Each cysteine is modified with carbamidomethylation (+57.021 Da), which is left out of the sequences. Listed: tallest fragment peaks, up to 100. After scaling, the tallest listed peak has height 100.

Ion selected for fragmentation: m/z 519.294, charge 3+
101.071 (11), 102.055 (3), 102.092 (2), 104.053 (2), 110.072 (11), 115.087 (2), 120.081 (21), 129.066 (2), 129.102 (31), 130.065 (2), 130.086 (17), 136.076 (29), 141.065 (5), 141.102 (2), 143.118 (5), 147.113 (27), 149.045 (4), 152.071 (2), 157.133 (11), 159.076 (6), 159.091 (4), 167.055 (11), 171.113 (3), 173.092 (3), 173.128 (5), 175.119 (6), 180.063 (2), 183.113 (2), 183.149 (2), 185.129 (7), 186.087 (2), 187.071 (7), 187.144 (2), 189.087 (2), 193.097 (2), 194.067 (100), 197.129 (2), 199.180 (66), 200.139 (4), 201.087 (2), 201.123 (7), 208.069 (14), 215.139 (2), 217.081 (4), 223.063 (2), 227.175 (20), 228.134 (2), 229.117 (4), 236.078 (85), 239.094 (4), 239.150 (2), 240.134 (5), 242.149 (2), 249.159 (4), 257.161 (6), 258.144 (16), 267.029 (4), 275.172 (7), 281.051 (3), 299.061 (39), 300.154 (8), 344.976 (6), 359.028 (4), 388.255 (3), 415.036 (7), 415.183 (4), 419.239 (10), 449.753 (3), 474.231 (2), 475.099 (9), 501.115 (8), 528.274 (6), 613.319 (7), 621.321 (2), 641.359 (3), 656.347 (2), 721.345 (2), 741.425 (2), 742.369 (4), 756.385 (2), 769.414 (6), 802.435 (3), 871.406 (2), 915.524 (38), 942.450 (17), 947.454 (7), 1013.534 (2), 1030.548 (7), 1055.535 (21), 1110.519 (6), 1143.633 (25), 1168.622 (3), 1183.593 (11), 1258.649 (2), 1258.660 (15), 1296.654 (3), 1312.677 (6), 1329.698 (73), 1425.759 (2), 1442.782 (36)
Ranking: {"ILADIDIREEIQK": "secure"}
Chemical formula: C68H118N18O23 | Backbone bonds with an ion: 10 of 12 | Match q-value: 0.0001 | Source protein: Apolipoprotein Bb, tandem duplicate 1 isoform X1 (apobb.1, A0A8M2B7H0) | Location: 2359-2371 | Protein's organism: Danio rerio | Order not shown by the fragments: R8-E10
Ions assigned: [(101.07, "imm. Q"), (102.06, "imm. E"), (129.10, "y1-H2O"), (130.09, "y1-NH3"), (147.11, "y1"), (199.18, "a2"), (227.18, "b2"), (257.16, "y2-H2O"), (258.14, "y2-NH3"), (275.17, "y2"), (300.15, "internal-LAD"), (388.26, "y3"), (415.18, "internal-ADID"), (449.75, "y7-NH3++"), (528.27, "internal-IREE"), (621.32, "y10-NH3++"), (656.35, "y11-H2O++"), (802.44, "y6"), (915.52, "y7"), (1013.53, "y8-NH3"), (1030.55, "y8"), (1143.63, "y9"), (1168.62, "b10"), (1258.66, "y10"), (1312.68, "y11-NH3"), (1329.70, "y11"), (1425.76, "y12-NH3"), (1442.78, "y12")]

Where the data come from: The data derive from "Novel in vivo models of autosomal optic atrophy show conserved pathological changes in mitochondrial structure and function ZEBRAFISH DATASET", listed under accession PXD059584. Biological source: Danio rerio. The study tests how loss of Opa1, the gene behind autosomal optic atrophy, affects mitochondrial proteins in vivo, using zebrafish opa1 crispant larvae. Heads of opa1 crispant and buffer-injected control larvae at about 123 hours post fertilisation were compared by label-free proteomics. The sample: material: larval heads. Proteins were subjected to digestion with trypsin. Analysis was carried out on Q Exactive. The peak lists were processed by MaxQuant, which moves fragments of known charge to their 1+ m/z.